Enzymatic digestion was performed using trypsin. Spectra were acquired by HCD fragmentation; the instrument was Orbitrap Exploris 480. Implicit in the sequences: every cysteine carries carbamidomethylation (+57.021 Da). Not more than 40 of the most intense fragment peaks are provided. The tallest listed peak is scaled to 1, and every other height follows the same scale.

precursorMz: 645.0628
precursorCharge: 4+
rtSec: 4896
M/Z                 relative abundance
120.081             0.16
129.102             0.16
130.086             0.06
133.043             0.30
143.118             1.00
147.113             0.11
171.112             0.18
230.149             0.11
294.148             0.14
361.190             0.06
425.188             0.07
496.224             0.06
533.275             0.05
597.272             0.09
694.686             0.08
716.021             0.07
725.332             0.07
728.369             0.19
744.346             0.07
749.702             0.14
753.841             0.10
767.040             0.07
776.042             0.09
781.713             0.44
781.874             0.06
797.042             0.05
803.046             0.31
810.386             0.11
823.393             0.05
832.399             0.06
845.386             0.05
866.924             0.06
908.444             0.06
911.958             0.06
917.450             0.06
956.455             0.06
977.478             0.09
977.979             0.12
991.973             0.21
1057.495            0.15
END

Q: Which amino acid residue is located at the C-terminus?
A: K = lysine.

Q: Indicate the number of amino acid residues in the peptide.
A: It has 22 residues.

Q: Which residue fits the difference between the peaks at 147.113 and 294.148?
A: The peaks are 147.035 apart, matching methionine (M) with oxidation with residue mass 147.035.

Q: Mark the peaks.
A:
mz,ion
147.113,y1+
294.148,y2+
425.188,y3+
496.224,y4+
597.272,y5+
744.346,y6+
845.386,y7+
716.021,y18+++
749.702,y19+++
803.046,y20+++
171.112,b2+
753.841,b13++
810.386,b14++
866.924,b15++
917.450,b16++
129.102,y1-H2O+
130.086,y1-NH3+
230.149,y2-CH4SO+
361.190,y3-CH4SO+
533.275,y5-CH4SO+
908.444,b16-H2O++
143.118,a2+
120.081,imm F
133.043,imm C(cam)

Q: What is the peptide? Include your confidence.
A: GLCTGCSRLDRTEIITFTAMM[Oxidation]K (good, 95%)